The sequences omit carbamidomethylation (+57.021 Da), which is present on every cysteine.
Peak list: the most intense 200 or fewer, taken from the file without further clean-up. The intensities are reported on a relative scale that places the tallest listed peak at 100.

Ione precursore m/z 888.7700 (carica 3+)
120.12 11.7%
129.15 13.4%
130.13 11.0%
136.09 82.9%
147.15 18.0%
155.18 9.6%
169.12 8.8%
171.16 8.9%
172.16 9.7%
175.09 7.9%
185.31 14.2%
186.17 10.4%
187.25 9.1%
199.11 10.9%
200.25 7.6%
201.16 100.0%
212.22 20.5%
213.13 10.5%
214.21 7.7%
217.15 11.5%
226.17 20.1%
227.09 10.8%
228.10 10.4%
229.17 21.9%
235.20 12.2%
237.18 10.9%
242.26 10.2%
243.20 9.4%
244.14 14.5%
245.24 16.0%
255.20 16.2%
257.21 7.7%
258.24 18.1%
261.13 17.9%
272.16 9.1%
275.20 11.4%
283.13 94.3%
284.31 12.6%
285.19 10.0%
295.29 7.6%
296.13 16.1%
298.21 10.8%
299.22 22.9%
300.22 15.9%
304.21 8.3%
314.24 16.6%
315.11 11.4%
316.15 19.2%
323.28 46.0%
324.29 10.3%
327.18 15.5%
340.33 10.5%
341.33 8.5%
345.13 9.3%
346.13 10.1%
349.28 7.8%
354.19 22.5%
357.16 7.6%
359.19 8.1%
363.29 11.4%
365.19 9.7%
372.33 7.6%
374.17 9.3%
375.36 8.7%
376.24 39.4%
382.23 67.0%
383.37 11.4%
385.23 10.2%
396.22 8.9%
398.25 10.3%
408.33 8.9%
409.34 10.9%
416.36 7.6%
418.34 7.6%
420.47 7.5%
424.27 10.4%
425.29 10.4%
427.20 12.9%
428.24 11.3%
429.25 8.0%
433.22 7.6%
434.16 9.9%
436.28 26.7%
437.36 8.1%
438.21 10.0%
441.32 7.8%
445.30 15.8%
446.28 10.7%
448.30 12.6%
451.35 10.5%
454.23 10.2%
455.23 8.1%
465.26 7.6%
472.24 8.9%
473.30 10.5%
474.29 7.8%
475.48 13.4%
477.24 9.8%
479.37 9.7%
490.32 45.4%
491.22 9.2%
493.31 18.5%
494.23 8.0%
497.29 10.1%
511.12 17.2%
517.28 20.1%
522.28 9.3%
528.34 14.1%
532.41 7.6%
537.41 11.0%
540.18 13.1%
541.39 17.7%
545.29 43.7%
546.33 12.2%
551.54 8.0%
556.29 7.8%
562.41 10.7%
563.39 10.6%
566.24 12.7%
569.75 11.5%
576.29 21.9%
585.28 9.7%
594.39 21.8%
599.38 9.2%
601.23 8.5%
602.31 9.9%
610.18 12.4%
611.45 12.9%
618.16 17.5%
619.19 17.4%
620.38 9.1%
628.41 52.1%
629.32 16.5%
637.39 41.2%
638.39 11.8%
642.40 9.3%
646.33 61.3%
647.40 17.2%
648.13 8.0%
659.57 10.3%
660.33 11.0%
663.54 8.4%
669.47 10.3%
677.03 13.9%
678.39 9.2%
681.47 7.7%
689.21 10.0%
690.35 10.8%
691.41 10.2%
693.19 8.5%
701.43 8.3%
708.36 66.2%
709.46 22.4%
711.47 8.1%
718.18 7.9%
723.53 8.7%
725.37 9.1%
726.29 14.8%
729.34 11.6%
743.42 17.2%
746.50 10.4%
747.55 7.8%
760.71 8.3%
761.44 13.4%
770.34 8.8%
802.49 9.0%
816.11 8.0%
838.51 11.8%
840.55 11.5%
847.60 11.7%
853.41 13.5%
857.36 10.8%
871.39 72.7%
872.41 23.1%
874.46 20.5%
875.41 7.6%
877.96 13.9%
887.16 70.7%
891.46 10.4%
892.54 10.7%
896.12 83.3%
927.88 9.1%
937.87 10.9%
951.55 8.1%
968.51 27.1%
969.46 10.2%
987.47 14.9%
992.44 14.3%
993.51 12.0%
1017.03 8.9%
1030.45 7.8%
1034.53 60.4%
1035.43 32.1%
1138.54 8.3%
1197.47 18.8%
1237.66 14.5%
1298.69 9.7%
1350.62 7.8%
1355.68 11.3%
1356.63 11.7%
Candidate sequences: {"DIPGQVYTPPQLGTYYYAFNTQK": "99%"}
Modifications: none
Formula: C125H178N28O37
Monoisotopic mass: 2663.2908 Da
Precursor mass error: -1.0 ppm
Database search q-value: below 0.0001
Measured neutral mass: 2663.288 Da
Residues whose order the peaks leave open: D1-I2, P3-T8, P10-L12, T14-Y15
Matched peaks:
m/z 120.12: imm(F)
m/z 136.09: imm(Y)
m/z 147.15: y(1)
m/z 201.16: a(2)
m/z 229.17: b(2)
m/z 257.21: y(2)-H2O
m/z 275.20: y(2)
m/z 298.21: a(3)
m/z 365.19: b(4)-H2O
m/z 376.24: y(3)
m/z 472.24: y(4)-H2O
m/z 473.30: y(4)-NH3
m/z 490.32: y(4)
m/z 491.22: y(4) 13C
m/z 493.31: b(5)-H2O
m/z 637.39: y(5)
m/z 638.39: y(5) 13C
m/z 646.33: b(12)-H2O++
m/z 678.39: y(11)++
m/z 690.35: y(6)-H2O
m/z 708.36: y(6)
m/z 709.46: y(6) 13C
m/z 816.11: b(15)++
m/z 847.60: y(14)++
m/z 853.41: y(7)-H2O
m/z 871.39: y(7)
m/z 872.41: y(7) 13C
m/z 874.46: b(8)
m/z 875.41: b(8) 13C
m/z 896.12: y(15)++
m/z 1034.53: y(8)
m/z 1035.43: y(8) 13C
m/z 1298.69: y(10)
m/z 1355.68: y(11)
m/z 1356.63: y(11) 13C

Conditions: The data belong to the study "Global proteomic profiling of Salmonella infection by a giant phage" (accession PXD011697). Proteolysis was carried out with trypsin. Note that the instrument was Orbitrap Fusion Lumos. The fragment scans are low resolution (about ±0.5 m/z).